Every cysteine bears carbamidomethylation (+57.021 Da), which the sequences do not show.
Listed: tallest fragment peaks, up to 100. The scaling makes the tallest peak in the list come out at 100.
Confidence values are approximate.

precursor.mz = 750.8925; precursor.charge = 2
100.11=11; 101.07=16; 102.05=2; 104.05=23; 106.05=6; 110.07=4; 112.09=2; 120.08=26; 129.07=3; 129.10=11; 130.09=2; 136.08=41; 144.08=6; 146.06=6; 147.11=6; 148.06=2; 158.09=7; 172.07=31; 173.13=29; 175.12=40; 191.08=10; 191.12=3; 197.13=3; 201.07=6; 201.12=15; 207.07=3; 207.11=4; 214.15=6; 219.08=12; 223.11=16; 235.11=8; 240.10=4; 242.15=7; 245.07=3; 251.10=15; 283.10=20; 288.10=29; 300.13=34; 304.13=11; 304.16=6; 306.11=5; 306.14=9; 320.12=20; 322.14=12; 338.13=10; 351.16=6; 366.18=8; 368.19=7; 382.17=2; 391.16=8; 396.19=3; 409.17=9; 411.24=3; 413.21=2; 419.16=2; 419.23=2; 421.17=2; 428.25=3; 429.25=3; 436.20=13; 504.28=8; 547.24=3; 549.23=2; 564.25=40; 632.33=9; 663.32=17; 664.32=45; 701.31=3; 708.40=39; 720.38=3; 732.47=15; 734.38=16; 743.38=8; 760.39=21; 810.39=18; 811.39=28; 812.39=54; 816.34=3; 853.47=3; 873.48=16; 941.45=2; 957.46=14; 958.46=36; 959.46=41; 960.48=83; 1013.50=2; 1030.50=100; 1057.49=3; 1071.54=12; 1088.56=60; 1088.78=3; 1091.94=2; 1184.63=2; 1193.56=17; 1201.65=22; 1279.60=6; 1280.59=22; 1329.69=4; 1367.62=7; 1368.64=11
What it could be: {"[Carbamyl]-QQIQSIQQSIER": 0.90}
Bond coverage: 9 of 11
From protein: NHP2-like protein 1 (SNU13, P55769)
Position in protein: 114-125
Species: Homo sapiens
Observed mass: 1499.770 Da
Order taken from the database: Q4-S5, S9-I10
Peak identities:
Q immonium: 101.07
E immonium: 102.05
R-NH3 immonium: 112.09
a_1: 144.08
y_1-NH3: 158.09
b_1: 172.07
y_1: 175.12
b_2-NH3: 283.10
b_2: 300.13
y_2: 304.16
b_3-NH3: 396.19
b_3: 413.21
y_4: 504.28
y_5: 632.33
y_6-NH3: 743.38
y_6: 760.39
y_7: 873.48
y_9-NH3: 1071.54
y_9: 1088.56
y_10-NH3: 1184.63
y_10: 1201.65
y_11: 1329.69

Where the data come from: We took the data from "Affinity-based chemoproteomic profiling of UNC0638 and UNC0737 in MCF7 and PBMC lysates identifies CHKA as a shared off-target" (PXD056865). Sample from Homo sapiens. Recorded for this sample: strain: peripheral blood mononuclear cells; material: whole cell lysate; extract: affinity pull-down on immobilised UNC0965 (biotinylated UNC0638). Digested with trypsin. Spectra were acquired on Q Exactive. Fragments with a clear isotope pattern were recalculated as singly charged ions.